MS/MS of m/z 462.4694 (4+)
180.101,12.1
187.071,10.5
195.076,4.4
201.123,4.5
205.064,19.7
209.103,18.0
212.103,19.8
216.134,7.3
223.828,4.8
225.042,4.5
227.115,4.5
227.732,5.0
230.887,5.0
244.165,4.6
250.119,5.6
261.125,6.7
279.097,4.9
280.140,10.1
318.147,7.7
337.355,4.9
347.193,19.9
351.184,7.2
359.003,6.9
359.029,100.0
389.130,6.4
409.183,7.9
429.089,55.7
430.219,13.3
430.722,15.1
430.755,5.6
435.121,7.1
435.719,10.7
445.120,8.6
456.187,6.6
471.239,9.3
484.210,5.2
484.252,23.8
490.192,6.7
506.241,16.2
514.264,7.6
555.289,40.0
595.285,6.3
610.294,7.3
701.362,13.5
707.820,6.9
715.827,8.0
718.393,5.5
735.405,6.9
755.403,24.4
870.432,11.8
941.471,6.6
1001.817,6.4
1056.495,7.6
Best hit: GGSSKPNYDADSIAHAEK (confidence 99%)
Modifications: none; Monoisotopic mass: 1845.8493 Da; Precursor mass error: -0.4 ppm; Backbone bonds with an ion: 9 of 17; Protein match: Phospho-2-dehydro-3-deoxyheptonate aldolase (aroF, Q8KDR4); Residues: 234-251; Species: Chlorobaculum tepidum; Neutral mass: 1845.848 Da; Residues whose order the peaks leave open: G1-K5, N7-Y8, S12-I13, A16-K18
Interpreted peaks: 280.14 AHA internal, 347.19 y3, 389.13 DADS internal, 409.18 AHAE internal, 435.72 y8++, 471.24 y9++, 484.25 y4, 490.19 PNYD internal, 514.26 b6, 555.29 y5, 715.83 y13++, 755.40 y7, 870.43 y8, 941.47 y9, 1056.50 y10

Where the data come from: Derived from Chlorobaculum tepidum TLS. Peptides were generated by digestion with trypsin. The method of fragmentation was HCD.